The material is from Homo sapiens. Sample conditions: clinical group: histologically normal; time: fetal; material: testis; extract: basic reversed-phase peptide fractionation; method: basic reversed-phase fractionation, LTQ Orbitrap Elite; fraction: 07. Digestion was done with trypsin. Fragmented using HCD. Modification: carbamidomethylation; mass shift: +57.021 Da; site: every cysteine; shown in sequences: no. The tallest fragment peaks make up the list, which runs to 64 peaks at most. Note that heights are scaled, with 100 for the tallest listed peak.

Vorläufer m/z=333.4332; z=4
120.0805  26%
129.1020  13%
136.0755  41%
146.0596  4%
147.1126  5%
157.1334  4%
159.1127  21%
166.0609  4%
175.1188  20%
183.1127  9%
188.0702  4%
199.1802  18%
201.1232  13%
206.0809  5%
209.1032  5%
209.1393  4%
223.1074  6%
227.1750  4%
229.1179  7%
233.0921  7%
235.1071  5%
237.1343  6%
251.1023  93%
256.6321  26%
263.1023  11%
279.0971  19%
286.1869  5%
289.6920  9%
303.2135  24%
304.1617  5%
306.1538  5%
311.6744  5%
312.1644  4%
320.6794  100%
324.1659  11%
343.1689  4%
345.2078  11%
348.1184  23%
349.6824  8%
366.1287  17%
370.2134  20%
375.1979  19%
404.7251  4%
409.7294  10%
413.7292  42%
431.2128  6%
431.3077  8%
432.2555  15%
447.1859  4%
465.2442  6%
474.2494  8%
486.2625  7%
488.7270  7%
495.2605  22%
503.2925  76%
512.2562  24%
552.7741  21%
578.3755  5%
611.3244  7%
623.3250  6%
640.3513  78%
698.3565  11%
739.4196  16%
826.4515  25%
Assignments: 129.1020 y1-18; 136.0755 imm(Y); 147.1126 y1; 199.1802 a2; 201.1232 LD-28 internal; 209.1032 HA internal; 209.1393 VH-28 internal; 223.1074 YS-28 internal; 227.1750 b2; 229.1179 LD internal; 233.0921 YS-18 internal; 237.1343 VH internal; 251.1023 YS internal; 279.0971 DY internal; 286.1869 y2-17; 303.2135 y2; 306.1538 SVH-18 internal; 311.6744 y5-18(2+); 312.1644 y5-17(2+); 320.6794 y5(2+); 324.1659 SVH internal; 348.1184 DYS-18 internal; 366.1287 DYS internal; 370.2134 y6(2+); 404.7251 y7-18(2+); 413.7292 y7(2+); 432.2555 y3; 486.2625 y4-17; 495.2605 y8(2+); 503.2925 y4; 552.7741 y9(2+); 623.3250 y5-17; 640.3513 y5; 739.4196 y6; 826.4515 y7
Likeliest peptide: ILDYSVHAERK, very strong
PTMs: none
Chemical formula: C59H95N17O18
Cleavages seen: 9 of 10
From protein: Protein canopy homolog 4 (CNPY4, Q8N129)
Protein positions: 97-107
Taxon: Homo sapiens
Measured neutral mass: 1329.704 Da
Residues the ladder does not order: none